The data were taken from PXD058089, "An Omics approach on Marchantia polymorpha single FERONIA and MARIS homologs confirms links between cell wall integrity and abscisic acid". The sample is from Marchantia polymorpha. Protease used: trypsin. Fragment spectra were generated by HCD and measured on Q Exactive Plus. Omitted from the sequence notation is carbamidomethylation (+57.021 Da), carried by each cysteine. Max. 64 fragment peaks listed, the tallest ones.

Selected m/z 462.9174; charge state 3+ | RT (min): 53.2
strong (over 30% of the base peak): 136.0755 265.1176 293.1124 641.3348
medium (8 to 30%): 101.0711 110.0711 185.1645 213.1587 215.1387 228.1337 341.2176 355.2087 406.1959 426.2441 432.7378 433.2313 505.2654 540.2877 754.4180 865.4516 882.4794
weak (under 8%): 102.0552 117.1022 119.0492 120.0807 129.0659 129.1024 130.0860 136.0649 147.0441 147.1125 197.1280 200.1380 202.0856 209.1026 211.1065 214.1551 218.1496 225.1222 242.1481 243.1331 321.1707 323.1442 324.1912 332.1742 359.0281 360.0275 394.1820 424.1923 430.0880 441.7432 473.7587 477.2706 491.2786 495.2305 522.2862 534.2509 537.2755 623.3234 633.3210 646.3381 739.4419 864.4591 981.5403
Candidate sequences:
  YELVQITNAHAK	99%
Modifications: none; Formula: C62H99N17O19; Intensity explained: 89%; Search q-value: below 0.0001; From protein: Cysteine proteinase inhibitor (AXG93_3292s1030, A0A176VSA1); Taxon: Marchantia polymorpha; Neutral mass: 1385.730 Da
Identified fragments:
ion	m/z
y(1)	147.1125
y(2)	218.1496
y(3)	355.2087
y(4)	426.2441
y(5)	540.2877
y(6)	641.3348
y(6)(2+)	321.1707
y(7)	754.4180
y(8)	882.4794
y(8)(2+)	441.7432
y(9)	981.5403
y(9)(2+)	491.2786
b(2)	293.1124
b(3)	406.1959
b(4)	505.2654
b(5)	633.3210
y(1)-H2O	129.1024
y(1)-NH3	130.0860
y(2)-H2O	200.1380
y(6)-H2O	623.3234
y(8)-H2O	864.4591
y(8)-NH3	865.4516
y(8)-H2O(2+)	432.7378
y(8)-NH3(2+)	433.2313
a(2)	265.1176
a(4)	477.2706
LV-CO internal	185.1645
IT-H2O internal	197.1280
AH internal	209.1026
LV internal	213.1587
QI-CO internal	214.1551
IT internal	215.1387
EL-H2O internal	225.1222
VQ internal	228.1337
QI internal	242.1481
EL internal	243.1331
NAH internal	323.1442
LVQ internal	341.2176
NAHA internal	394.1820
TNAH internal	424.1923
Imm-Q	101.0711
Imm-E	102.0552
Imm-H	110.0711
Imm-Y	136.0755